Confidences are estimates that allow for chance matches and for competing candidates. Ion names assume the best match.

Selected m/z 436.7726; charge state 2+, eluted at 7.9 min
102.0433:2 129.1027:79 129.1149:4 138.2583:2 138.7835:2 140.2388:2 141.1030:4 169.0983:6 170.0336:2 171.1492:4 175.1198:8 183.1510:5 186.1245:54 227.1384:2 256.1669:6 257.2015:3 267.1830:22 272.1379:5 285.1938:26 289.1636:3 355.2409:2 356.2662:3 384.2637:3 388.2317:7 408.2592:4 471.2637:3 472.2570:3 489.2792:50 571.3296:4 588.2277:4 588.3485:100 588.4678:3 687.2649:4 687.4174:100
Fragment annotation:
* 175.1198 = y1
* 289.1636 = y2
* 388.2317 = y3
* 489.2792 = y4
* 588.3485 = y5
* 687.4174 = y6
* 408.2592 = y7++
* 186.1245 = b2
* 285.1938 = b3
* 384.2637 = b4
* 272.1379 = y2-NH3
* 472.2570 = y4-NH3
* 169.0983 = b2-NH3
* 267.1830 = b3-H2O
* 257.2015 = a3
* 356.2662 = a4
* 129.1149 = imm. R
Proposed peptide: GKVVTVNR (prob. 99%)
Mods: none
Molecular formula: C37H69N13O11
Share of listed intensity explained: 76%
Cleavages seen: 7 of 7
Precursor neutral mass: 871.531 Da
Termini: one end was not made by the enzyme

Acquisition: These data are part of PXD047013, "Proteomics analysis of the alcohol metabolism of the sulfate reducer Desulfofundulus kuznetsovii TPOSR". The biological source of the sample is Desulfofundulus sp. TPOSR. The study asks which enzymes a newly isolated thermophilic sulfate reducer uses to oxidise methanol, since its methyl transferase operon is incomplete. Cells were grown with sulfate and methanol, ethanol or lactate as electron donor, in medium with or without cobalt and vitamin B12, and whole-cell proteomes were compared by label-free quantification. Sample details: strain: TPOSR (DSM 110707); genome: GCF_011393055.1; material: cells; treatment: lactate (20 mM) as electron donor; time: mid-exponential phase. Enzymatic digestion was performed using trypsin. Which instrument and fragmentation? Orbitrap Exploris 480 and HCD.